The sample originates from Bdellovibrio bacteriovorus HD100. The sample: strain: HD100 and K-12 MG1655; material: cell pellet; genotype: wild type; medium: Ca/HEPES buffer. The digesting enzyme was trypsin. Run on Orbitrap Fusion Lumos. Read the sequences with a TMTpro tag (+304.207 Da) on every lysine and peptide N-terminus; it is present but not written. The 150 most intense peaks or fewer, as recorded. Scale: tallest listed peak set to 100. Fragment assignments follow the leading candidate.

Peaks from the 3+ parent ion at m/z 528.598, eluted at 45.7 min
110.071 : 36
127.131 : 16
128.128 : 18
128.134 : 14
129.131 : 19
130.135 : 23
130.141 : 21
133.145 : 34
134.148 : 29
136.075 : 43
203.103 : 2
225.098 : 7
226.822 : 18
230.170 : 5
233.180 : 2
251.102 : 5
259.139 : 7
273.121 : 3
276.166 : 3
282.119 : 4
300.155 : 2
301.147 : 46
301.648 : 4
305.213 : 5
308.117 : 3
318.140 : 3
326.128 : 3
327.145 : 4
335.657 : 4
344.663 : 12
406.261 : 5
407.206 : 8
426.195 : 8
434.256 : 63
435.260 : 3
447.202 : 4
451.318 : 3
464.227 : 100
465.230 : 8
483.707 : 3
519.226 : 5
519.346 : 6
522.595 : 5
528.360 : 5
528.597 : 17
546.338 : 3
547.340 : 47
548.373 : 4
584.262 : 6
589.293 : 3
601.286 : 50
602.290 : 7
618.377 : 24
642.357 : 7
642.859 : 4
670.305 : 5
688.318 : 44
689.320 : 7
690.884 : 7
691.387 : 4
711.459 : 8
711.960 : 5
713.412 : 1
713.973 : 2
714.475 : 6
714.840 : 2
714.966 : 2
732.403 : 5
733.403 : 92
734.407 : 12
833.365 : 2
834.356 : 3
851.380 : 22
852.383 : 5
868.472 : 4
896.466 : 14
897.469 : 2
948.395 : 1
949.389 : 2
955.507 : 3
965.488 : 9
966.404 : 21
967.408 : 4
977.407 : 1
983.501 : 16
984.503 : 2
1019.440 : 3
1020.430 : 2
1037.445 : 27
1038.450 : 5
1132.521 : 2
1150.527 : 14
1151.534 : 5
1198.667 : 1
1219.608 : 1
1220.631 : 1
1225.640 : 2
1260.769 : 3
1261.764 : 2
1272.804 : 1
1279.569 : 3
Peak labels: 110.071: Imm-H, 127.131: tag reporter, 128.128: tag reporter, 128.134: tag reporter, 129.131: tag reporter, 130.135: tag reporter, 130.141: tag reporter, 133.145: tag reporter, 134.148: tag reporter, 136.075: Imm-Y, 225.098: internal SH, 251.102: internal YS, 259.139: y2-NH3, 276.166: y2, 282.119: internal SHG, 300.155: internal IAD, 301.147: y5++, 301.648: y5++ isotope, 305.213: whole tag, 326.128: internal HGM, 335.657: y6-H2O++, 344.663: y6++, 406.261: a1, 407.206: y3, 426.195: y7++, 434.256: b1, 435.260: b1 isotope, 447.202: y4-NH3, 464.227: y4, 465.230: y4 isotope, 483.707: y8++, 519.226: y9++, 519.346: a2, 522.595: precursor-H2O+++, 528.597: precursor+++, 547.340: b2, 584.262: y5-NH3, 589.293: b8++, 601.286: y5, 602.290: y5 isotope, 618.377: b3, 670.305: y6-H2O, 688.318: y6, 689.320: y6 isotope, 733.403: b4, 734.407: b4 isotope, 833.365: y7-H2O, 834.356: y7-NH3, 851.380: y7, 852.383: y7 isotope, 868.472: a5, 896.466: b5, 897.469: b5 isotope, 948.395: y8-H2O, 949.389: y8-NH3, 955.507: a6, 965.488: b6-H2O, 966.404: y8, 967.408: y8 isotope, 983.501: b6, 984.503: b6 isotope, 1019.440: y9-H2O, 1037.445: y9, 1038.450: y9 isotope, 1132.521: y10-H2O, 1150.527: y10, 1151.534: y10 isotope
Peptide candidates:
1. EIADYSHGMTR (99%)
Modifications: only the fixed ones
Chemical formula: C61[13C]7H107N17[15N]2O22S
Calculated monoisotopic mass: 1582.7734 Da
Explained intensity: 89%
Bond coverage: 9 of 10
From protein: Peptide methionine sulfoxide reductase MsrB (msrB, Q6MPT4)
Protein positions: 87-97
Taxon: Bdellovibrio bacteriovorus
Order taken from the database: T10-R11